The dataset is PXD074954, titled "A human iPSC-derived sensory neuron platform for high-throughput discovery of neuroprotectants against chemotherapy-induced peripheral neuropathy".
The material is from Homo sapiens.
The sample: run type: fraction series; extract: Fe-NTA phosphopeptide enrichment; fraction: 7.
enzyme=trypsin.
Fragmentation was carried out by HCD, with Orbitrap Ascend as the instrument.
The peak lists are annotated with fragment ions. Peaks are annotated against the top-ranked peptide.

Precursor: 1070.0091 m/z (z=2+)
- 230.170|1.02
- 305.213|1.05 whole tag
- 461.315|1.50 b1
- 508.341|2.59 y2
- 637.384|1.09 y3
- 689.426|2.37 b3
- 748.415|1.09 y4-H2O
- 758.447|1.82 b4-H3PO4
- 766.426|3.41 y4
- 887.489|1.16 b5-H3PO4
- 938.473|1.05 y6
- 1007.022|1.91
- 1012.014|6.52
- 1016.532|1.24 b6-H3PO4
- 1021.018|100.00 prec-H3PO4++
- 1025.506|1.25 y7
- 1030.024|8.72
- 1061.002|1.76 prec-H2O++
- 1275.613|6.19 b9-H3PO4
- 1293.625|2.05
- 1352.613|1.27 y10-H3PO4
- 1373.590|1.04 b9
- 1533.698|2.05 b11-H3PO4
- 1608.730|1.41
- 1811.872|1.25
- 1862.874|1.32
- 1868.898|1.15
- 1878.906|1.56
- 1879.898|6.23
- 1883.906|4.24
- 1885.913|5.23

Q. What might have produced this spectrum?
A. (+304.21)-RVES(+79.97)EESGDEEGK(+304.21) (99%)

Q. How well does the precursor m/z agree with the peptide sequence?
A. Calculation gives m/z 1070.0086, hence an error of +0.5 ppm.